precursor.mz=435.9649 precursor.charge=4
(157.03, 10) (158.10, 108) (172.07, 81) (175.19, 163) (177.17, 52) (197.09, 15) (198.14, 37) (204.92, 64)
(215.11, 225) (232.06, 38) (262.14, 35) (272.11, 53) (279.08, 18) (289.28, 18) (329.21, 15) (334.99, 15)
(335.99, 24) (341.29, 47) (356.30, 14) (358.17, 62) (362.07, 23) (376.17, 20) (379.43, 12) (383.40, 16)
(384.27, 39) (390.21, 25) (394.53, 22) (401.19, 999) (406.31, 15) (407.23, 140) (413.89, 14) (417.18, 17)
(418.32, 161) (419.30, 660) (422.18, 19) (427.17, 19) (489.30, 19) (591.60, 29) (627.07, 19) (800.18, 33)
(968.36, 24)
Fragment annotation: [(175.19, "y1"), (232.06, "y2"), (418.32, "y4"), (968.36, "b12"), (591.60, "b15²⁺"), (158.10, "y1-NH3"), (215.11, "y2-NH3"), (272.11, "y3-NH3"), (401.19, "y4-NH3"), (407.23, "b5-H2O")]
Peptide candidates: {"GRGPGGESGAAAAAAAAEGGR": 0.90}
Mods: none
Error: +0.3 ppm
Bonds covered: 5 of 20
Precursor neutral mass: 1739.830 Da

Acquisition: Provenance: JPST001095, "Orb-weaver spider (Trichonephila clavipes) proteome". Sample organism: Trichonephila clavipes. Conditions of this sample: material: dragline silk. Protease for the digest: trypsin. The instrument was LTQ Orbitrap. Fragments were measured at unit resolution, so match them within 0.5 m/z.